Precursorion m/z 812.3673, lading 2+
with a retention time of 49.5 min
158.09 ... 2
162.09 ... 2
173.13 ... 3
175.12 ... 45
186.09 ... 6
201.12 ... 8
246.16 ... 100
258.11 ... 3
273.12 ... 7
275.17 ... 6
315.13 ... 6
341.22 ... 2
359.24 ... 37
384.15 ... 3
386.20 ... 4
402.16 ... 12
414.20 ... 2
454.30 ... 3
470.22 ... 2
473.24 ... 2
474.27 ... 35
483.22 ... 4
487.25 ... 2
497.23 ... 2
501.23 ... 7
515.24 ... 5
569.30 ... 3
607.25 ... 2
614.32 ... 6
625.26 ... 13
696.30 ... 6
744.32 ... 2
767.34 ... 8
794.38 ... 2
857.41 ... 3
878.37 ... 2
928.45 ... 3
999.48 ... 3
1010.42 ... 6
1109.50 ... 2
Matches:
  ISGQEVNEAAC(triox)DIAR	fairly confident
Mods: trioxidation on C11 | Chemical formula: C63H106N20O28S | Calculated mass: 1622.7206 Da | Measured neutral mass: 1622.720 Da
Ions assigned:
158.09 → y1-NH3
173.13 → a2
175.12 → y1
186.09 → int. GQ
201.12 → b2
246.16 → y2
258.11 → int. QE
273.12 → int. SGQ
315.13 → int. GQE
359.24 → y3
386.20 → b4
402.16 → int. SGQE
474.27 → y4
487.25 → a5
497.23 → b5-H2O
515.24 → b5
607.25 → y5-H2O
614.32 → b6
625.26 → y5
696.30 → y6
767.34 → y7
857.41 → b8
878.37 → y8-H2O
928.45 → b9
999.48 → b10
1010.42 → y9
1109.50 → y10

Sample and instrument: Sample origin: Homo sapiens. The sample: material: laser-microdissected kidney biopsy tissue (FFPE); clinical group: idiopathic nephrotic syndrome. For digestion, trypsin was used. The instrument in this experiment was Orbitrap Exploris 480; ions were fragmented by HCD.